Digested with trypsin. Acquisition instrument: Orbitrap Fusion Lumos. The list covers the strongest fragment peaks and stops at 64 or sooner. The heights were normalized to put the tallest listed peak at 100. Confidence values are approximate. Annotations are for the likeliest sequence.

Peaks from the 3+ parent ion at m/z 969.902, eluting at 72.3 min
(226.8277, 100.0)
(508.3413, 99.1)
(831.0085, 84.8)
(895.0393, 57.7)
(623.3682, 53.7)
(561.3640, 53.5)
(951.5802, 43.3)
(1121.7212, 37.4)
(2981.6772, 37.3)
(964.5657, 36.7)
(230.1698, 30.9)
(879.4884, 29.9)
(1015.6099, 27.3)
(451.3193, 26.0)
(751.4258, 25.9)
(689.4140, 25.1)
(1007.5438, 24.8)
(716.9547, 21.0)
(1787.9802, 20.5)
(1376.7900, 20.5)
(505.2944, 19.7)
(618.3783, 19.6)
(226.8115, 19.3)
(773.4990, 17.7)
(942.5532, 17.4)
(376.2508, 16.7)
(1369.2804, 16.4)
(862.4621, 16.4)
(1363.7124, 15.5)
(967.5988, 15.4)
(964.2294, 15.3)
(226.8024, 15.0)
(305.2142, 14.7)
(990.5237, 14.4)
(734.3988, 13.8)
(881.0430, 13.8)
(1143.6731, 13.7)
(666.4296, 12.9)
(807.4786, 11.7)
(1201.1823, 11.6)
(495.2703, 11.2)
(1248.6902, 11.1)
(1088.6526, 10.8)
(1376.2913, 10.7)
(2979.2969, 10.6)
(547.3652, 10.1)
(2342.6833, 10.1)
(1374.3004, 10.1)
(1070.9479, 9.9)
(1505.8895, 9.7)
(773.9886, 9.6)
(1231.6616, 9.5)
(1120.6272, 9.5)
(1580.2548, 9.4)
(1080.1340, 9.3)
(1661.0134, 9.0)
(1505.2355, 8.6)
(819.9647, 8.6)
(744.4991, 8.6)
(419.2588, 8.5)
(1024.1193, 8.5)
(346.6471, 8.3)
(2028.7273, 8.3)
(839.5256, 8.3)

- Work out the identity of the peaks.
  451.3193 [y1 +K[TMTpro]]; 508.3413 [y2 +G]; 376.2508 [b1 +[TMTpro]-A]; 505.2944 [b2 +E]; 618.3783 [b3 +L]; 689.4140 [b4 +A]; 1121.7212 [b5 +K[TMTpro]]; 561.3640 [b5^2+]; 666.4296 [b7^2+ +PL]; 716.9547 [b8^2+ +T]; 773.4990 [b9^2+ +L]; 1661.0134 [b10 +D]; 831.0085 [b10^2+]; 895.0393 [b11^2+ +Q]; 951.5802 [b12^2+ +L]; 1015.6099 [b13^2+ +Q]; 1143.6731 [b15^2+ +QQ]; 495.2703 [y6-NH3^2+]; 964.2294 [prec-NH3^3+]; 744.4991 [internal K[TMTpro]PLT]; 305.2142 [tag ion]; 964.5657 [prec-NH3^3+ iso1]

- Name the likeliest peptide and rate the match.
  #1 [TMTpro]-AELAK[TMTpro]PLTLDQLQQQNGK[TMTpro] (prob. 0.90)

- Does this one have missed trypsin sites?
  No.

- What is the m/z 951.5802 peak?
  Peak m/z 951.5802 -> b12^2+: the first 12 residues (AELAKPLTLDQL), charge 2+.

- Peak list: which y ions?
  y1 and y2.